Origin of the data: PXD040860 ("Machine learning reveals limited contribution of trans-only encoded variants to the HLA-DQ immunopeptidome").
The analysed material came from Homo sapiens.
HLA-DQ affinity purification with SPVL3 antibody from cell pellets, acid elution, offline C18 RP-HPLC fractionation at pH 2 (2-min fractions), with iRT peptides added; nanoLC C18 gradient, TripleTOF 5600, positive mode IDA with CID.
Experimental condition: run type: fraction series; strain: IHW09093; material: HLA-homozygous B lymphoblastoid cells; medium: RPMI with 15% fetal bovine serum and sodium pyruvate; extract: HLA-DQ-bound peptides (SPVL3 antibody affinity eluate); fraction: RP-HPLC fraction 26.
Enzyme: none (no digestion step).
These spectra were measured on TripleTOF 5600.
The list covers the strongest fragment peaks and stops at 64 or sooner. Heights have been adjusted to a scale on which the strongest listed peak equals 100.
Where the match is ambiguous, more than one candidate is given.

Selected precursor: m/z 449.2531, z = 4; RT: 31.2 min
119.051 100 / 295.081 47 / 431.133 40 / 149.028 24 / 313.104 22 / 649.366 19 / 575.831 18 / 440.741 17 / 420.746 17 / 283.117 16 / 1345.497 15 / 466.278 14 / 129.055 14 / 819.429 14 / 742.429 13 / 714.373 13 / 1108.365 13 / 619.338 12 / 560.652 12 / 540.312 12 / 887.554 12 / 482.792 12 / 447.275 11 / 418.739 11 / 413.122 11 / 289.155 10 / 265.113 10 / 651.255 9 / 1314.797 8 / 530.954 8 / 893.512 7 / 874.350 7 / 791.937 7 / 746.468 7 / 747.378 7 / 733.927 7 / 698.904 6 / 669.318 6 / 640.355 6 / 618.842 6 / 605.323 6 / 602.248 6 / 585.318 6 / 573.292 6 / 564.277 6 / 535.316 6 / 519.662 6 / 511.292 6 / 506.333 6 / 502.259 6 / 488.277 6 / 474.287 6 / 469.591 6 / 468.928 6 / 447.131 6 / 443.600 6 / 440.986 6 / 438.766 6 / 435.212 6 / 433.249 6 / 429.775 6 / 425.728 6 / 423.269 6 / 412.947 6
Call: NPVSVFWKTVSRRFA
Probability correct: 90%
Elemental formula: C84H128N24O20; Calculated mass: 1792.9737 Da; Explained intensity: 21%; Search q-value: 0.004; Species: Homo sapiens; Residues the ladder does not order: T9-A15
Peak identities:
418.739: y_7(2+)
482.792: y_8(2+)
575.831: y_9(2+)
649.366: y_10(2+)
433.249: y_10(3+)
698.904: y_11(2+)
466.278: y_11(3+)
742.429: y_12(2+)
791.937: y_13(2+)
560.652: y_14(3+)
420.746: y_14(4+)
619.338: y_5-17
474.287: y_8-17(2+)
640.355: y_10-18(2+)